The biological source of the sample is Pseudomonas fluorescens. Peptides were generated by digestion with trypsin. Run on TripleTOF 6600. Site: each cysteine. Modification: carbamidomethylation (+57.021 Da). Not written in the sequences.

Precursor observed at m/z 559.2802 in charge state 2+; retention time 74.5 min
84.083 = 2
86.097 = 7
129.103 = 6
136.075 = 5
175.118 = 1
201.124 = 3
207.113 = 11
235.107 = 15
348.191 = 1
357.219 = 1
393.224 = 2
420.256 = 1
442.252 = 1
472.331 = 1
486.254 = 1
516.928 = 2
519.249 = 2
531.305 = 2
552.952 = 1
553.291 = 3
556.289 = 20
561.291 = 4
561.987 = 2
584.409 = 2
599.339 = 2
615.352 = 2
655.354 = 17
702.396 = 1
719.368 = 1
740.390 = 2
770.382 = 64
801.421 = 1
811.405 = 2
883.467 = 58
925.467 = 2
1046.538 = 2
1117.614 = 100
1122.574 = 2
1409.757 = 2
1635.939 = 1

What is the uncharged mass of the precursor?
Applying (m/z − 1.00728) × 2 yields 1116.546 Da.

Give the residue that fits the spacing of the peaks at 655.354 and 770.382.
The observed gap, 115.028, agrees with the residue mass of aspartate (D), 115.027.

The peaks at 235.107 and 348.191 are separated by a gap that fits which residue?
Measured gap 113.084 versus residue mass 113.084: a match to leucine or isoleucine (L/I).

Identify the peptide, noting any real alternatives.
#1 AYIDVYFAR, probability 0.90

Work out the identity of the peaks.
mz,ion
86.097,immonium L/I
136.075,immonium Y
175.118,y1
207.113,a2
235.107,b2
348.191,b3
393.224,y3
556.289,y4
655.354,y5
770.382,y6
883.467,y7
1046.538,y8

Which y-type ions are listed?
y1, y3, y4, y5, y6, y7 and y8.

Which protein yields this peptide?
DNA polymerase I (polA, C3K6S9), residues 787 to 795.